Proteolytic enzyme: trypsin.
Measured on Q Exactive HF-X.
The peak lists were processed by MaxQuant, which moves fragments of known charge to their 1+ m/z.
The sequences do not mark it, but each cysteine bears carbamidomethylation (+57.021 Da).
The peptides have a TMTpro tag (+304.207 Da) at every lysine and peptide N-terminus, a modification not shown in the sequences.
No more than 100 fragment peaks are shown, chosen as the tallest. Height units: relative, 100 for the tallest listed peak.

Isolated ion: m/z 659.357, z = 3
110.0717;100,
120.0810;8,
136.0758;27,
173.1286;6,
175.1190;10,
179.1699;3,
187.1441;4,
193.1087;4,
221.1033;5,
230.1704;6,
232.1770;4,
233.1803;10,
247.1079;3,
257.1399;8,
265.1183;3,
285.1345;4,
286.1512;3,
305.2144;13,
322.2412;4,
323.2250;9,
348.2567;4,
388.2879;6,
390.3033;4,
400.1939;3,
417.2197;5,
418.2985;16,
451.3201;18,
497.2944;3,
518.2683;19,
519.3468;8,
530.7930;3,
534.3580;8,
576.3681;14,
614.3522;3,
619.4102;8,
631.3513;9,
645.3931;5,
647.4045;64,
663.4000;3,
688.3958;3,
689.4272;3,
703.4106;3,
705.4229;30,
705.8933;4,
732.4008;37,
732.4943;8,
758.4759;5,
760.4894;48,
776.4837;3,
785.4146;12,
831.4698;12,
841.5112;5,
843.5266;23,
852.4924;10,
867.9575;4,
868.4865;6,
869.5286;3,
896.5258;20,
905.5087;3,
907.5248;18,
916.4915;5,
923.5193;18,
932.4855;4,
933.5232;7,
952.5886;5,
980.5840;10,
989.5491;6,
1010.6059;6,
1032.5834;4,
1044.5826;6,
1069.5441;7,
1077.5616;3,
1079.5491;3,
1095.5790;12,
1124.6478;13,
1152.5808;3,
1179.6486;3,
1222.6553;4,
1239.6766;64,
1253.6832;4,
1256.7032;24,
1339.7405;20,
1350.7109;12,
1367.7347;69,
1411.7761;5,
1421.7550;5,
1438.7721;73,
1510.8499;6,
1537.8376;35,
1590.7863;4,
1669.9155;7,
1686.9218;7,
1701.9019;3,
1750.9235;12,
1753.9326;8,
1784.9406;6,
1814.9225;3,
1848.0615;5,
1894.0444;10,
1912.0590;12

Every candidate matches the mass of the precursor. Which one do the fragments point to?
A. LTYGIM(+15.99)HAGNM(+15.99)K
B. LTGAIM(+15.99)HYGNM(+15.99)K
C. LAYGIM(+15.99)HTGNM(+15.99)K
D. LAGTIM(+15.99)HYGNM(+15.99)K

Pick B, LTGAIM(+15.99)HYGNM(+15.99)K.

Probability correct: 99%
Marked peaks:
  110.0717 Imm-H
  647.4045 b4
  760.4894 b5
  705.4229 y4-64
  136.0758 Imm-Y
  843.5266 b6-64
  907.5248 b6
  451.3201 y1
  418.2985 b1
  576.3681 b3
  305.2144 tag ion
  980.5840 b7-64
  619.4102 a4
  732.4943 a5
  534.3580 y2-64
  519.3468 b2
  1069.5441 y6
  1044.5826 b7
  868.4865 y5-64
  390.3033 a1
  932.4855 y5
  1152.5808 y7-64